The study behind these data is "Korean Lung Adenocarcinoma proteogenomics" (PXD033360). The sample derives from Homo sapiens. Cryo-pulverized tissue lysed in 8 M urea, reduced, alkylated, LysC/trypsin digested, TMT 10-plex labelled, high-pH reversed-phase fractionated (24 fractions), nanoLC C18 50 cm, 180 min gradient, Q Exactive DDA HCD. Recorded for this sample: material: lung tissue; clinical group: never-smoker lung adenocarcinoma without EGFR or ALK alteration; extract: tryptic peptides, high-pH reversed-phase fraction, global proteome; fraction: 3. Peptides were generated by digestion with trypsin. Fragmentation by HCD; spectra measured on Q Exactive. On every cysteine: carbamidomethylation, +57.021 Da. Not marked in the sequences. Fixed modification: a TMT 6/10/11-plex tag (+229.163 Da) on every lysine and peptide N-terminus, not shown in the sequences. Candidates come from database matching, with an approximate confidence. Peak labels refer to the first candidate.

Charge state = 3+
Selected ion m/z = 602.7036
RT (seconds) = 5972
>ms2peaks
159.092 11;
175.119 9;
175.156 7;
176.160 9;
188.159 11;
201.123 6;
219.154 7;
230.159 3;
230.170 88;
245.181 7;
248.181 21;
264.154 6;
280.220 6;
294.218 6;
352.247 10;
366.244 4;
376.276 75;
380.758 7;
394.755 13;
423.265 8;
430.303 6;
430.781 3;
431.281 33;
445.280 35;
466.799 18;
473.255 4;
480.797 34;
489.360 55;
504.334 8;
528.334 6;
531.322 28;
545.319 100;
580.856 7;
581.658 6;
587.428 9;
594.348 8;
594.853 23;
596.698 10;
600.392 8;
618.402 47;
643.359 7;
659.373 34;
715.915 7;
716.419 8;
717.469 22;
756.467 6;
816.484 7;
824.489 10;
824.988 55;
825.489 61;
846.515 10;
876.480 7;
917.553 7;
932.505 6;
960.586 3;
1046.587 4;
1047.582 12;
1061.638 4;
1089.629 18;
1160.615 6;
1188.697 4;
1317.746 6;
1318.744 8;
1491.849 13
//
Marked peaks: intact tag 230.170, y2++ 245.181, b1++ 294.218, b3++ 366.244, y1 376.276, b4++ 394.755, b5++ 445.280, b6++ 480.797, y2 489.360, b7++ 545.319, b1 587.428, b8++ 594.853, prec-H2O+++ 596.698, y3-H2O 600.392, y3 618.402, b9++ 659.373, b10++ 715.915, b10++ iso1 716.419, y4 717.469, y5 846.515, y6 917.553, b6 960.586, a7 1061.638, b7 1089.629, b8 1188.697, b9 1317.746, b9 iso1 1318.744
Plausible peptides:
1) KGSGTAEVELK [0.99]
PTMs: only the fixed ones; Theoretical neutral mass: 1805.0867 Da; Intensity explained: 59%; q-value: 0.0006; From protein: Pyruvate kinase PKM (PKM, P14618); Location: 125-135; Taxon: Homo sapiens; Precursor neutral mass: 1805.089 Da; Termini: one end was not made by the enzyme; Residues the ladder does not order: G2-S3